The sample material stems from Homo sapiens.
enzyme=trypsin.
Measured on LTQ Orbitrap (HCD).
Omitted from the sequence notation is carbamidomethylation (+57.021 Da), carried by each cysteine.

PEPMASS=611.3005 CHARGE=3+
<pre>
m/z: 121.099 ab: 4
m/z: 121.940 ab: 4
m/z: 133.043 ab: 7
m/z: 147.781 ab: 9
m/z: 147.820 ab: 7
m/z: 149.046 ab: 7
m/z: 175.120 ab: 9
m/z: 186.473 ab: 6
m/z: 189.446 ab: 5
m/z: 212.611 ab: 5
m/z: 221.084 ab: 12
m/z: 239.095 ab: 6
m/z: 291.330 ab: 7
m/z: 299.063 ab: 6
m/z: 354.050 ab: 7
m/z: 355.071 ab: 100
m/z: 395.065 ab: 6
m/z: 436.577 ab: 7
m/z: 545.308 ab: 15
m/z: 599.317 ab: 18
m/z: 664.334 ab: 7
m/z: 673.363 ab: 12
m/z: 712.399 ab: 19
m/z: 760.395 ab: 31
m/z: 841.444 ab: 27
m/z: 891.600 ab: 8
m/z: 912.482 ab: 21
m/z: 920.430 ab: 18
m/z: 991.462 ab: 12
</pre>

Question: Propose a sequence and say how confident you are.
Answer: ARELELEACSQELQR, probability 90%

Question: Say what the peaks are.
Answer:
imm. C(cam)	133.043
y1+	175.120
y4+	545.308
b5+	599.317
y5+	673.363
b6+	712.399
y6+	760.395
b7+	841.444
b8+	912.482
y7+	920.430
y8+	991.462

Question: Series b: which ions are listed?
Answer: b5, b6, b7 and b8.

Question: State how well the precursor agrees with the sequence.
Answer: The calculated m/z comes out at 611.3037, for an error of -5.3 ppm.